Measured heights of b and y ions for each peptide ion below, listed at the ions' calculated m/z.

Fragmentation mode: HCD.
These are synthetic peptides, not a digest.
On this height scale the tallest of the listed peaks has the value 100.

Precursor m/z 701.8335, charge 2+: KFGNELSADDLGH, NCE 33
156.08 100 y1
213.10 63 y2
276.17 6 b2
326.18 19 y3
333.19 3 b3
414.20 3 y8^2
441.21 10 y4
447.24 2 b4
556.24 7 y5
576.28 4 b5
627.27 7 y6
689.36 5 b6
714.31 13 y7
776.39 2 b7
827.39 6 y8
847.43 1 b8
956.43 2 y9
962.46 2 b9
1070.47 1 y10
1077.48 8 b10
1127.50 7 y11
1190.57 2 b11
1247.59 4 b12
1274.56 4 y12

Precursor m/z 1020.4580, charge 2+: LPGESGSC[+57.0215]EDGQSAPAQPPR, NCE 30
175.12 5 y1
211.14 5 b2
268.17 2 b3
272.17 4 y2
369.22 100 y3
397.21 12 b4
484.24 5 b5
497.28 8 y4
541.26 2 b6
568.32 3 y5
628.29 3 b7
665.37 74 y6
736.41 18 y7
788.32 3 b8
823.44 17 y8
915.39 3 y18^2
917.37 5 b9
951.50 3 y9
963.92 55 y19^2
1008.52 26 y10
1032.39 16 b10
1123.55 12 y11
1217.47 4 b12
1252.59 7 y12
1304.51 3 b13
1375.54 12 b14
1412.62 9 y13
1499.65 6 y14
1556.68 10 y15
1643.71 12 y16
1671.69 12 b17
1829.77 6 y18

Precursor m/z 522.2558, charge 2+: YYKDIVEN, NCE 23
133.06 100 y1
262.10 34 y2
327.13 14 b2
361.17 7 y3
391.71 3 b6^2
455.23 4 b3
456.23 8 b7^2
570.26 7 b4
683.34 29 b5
717.38 47 y6
782.41 53 b6
880.44 18 y7
911.45 57 b7

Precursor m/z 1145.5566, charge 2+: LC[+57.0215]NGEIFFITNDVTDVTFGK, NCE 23
204.13 22 y2
274.12 5 b2
351.20 26 y3
452.25 50 y4
551.32 6 y5
574.23 33 b5
666.35 6 y6
687.31 41 b6
767.39 17 y7
834.38 29 b7
866.46 6 y8
981.45 47 b8
1009.00 17 y18^2
1094.53 49 b9
1095.53 40 y10
1196.58 100 y11
1309.66 51 y12
1456.73 46 y13
1603.80 41 y14
1716.88 6 y15

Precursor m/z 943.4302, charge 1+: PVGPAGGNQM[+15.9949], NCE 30
197.13 4 b2
254.15 9 b3
294.11 14 y2
408.15 8 y3
422.24 36 b5
465.18 5 y4
479.26 21 b6
522.20 18 y5
536.28 20 b7
593.23 6 y6
650.33 27 b8
690.29 39 y7
747.31 100 y8
778.38 31 b9
846.38 8 y9

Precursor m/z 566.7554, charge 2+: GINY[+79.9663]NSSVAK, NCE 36
147.11 36 y1
171.11 42 b2
218.15 63 y2
285.16 11 b3
317.22 21 y3
404.25 27 y4
481.70 13 y8^2
491.28 41 y5
528.19 7 b4
538.24 2 y9^2
605.33 46 y6
642.23 2 b5
816.29 4 b7
848.35 52 y7
962.40 100 y8

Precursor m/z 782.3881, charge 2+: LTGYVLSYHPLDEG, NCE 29
205.08 3 y2
215.14 63 b2
272.16 18 b3
320.11 6 y3
435.22 31 b4
530.25 86 y5
534.29 27 b5
647.38 6 b6
667.30 33 y6
725.85 1 y13^2
734.41 1 b7
830.37 20 y7
917.40 71 y8
1030.48 100 y9
1034.53 5 b9
1129.55 58 y10
1244.67 2 b11
1292.62 10 y11
1349.64 52 y12
1359.69 2 b12
1450.68 12 y13

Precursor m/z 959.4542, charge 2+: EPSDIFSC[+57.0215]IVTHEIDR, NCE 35
175.12 44 y1
227.10 3 b2
290.15 12 y2
403.23 21 y3
429.16 13 b4
532.27 22 y4
542.25 15 b5
571.78 4 y9^2
615.30 12 y10^2
669.33 37 y5
688.84 15 y11^2
689.31 9 b6
745.38 12 y12^2
758.34 6 b13^2
770.38 69 y6
802.89 3 y13^2
846.41 4 y14^2
869.45 57 y7
894.93 6 y15^2
982.53 28 y8
1142.56 44 y9
1229.59 100 y10
1376.66 93 y11
1386.64 4 b12
1489.75 10 y12
1604.77 4 y13
1691.81 9 y14

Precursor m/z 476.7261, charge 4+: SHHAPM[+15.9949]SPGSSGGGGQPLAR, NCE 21
175.12 2 y1
228.65 29 y4^2
246.16 4 y2
339.14 2 b6^2
359.24 4 y3
362.16 1 b3
382.66 3 b7^2
383.83 2 b12^3
402.84 7 b13^3
406.72 1 y9^2
421.84 13 b14^3
433.19 3 b4
440.85 19 b15^3
456.29 100 y4
459.70 4 b9^2
483.54 2 b16^3
503.21 4 b10^2
546.73 5 b11^2
575.24 7 b12^2
584.35 4 y5
603.75 17 b13^2
632.26 24 b14^2
641.37 2 y6
660.77 19 b15^2
677.28 2 b6
698.39 1 y7
724.80 14 b16^2
755.42 2 y8
764.31 2 b7
812.44 1 y9

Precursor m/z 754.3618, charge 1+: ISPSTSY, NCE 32
182.08 9 y1
201.12 6 b2
269.11 19 y2
370.16 14 y3
385.21 2 b4
457.19 6 y4
486.26 2 b5
554.25 100 y5
573.29 3 b6
641.28 13 y6

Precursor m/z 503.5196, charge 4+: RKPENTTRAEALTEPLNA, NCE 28
204.10 22 y2
414.23 2 y4
418.89 4 b11^3
456.58 9 b12^3
490.27 21 b13^3
533.28 39 b14^3
565.63 7 b15^3
592.31 3 b10^2
592.82 2 y11^2
627.83 13 b11^2
684.37 38 b12^2
726.39 23 b6
734.90 27 b13^2
799.42 100 b14^2
904.49 1 b16^2

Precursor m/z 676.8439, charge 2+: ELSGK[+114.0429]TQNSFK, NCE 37
147.11 56 y1
243.13 26 b2
294.18 51 y2
381.21 52 y3
495.26 24 y4
623.31 33 y5
724.36 100 y6
966.50 13 y7
1023.52 35 y8
1110.55 53 y9

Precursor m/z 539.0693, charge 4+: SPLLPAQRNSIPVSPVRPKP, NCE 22
116.07 15 y1
185.09 7 b2
298.18 16 b3
347.22 3 y6^2
390.74 3 y7^2
411.26 21 b4
488.80 19 y9^2
532.80 3 b10^2
581.67 100 y16^3
589.34 8 b11^2
619.37 22 y17^3
637.86 1 b12^2
657.06 16 y18^3
687.40 2 b13^2
689.41 1 y19^3
693.44 4 y6
780.47 3 y7
872.00 2 y16^2
976.59 4 y9